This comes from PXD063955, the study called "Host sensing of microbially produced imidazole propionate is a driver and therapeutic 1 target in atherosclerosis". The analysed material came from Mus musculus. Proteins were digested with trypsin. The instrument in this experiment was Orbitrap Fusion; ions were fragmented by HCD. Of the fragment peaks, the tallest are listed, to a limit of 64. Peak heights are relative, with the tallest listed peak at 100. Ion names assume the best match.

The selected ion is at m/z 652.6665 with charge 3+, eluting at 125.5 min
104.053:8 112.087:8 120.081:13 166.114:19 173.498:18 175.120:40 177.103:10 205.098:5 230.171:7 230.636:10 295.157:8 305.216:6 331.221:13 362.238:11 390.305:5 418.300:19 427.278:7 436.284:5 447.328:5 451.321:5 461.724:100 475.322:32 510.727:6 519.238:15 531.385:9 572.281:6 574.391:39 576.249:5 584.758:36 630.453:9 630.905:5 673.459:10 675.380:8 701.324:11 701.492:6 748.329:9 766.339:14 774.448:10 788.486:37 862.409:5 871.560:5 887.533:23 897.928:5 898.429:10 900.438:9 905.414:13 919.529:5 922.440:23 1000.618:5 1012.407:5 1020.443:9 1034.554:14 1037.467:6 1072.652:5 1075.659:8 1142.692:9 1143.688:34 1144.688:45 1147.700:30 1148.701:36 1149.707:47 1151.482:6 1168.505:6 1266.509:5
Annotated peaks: imm. M = 104.053; imm. R-NH3 = 112.087; imm. F = 120.081; y2 2+ = 166.114; y1 = 175.120; internal GF-CO = 177.103; internal GF = 205.098; y3 2+ = 230.636; y4 2+ = 295.157; cleaved tag = 305.216; y2 = 331.221; b1 = 362.238; a2 = 447.328; y7 2+ = 461.724; b2 = 475.322; y8-NH3 2+ = 510.727; y8 2+ = 519.238; y4-NH3 = 572.281; b3 = 574.391; y9-NH3 2+ = 576.249; y9 2+ = 584.758; b4 = 673.459; y5-NH3 = 701.324; b5 = 788.486; y7-NH3 = 905.414; b6 = 919.529; y7 = 922.440; y8-NH3 = 1020.443; b7 = 1034.554; y8 = 1037.467; y9-NH3 = 1151.482; y9 = 1168.505; y10-NH3 = 1266.509
Ranked matches:
* [TMTpro]-GLVVDMN[Deamidated]GFEEERR | 0.99
Modifications: a TMTpro tag on the N-terminus and deamidation on N7; Calculated monoisotopic mass: 1954.9743 Da; Error: +1.7 ppm; Bonds covered: 11 of 13; Order not fixed by the main ion series: G8-E10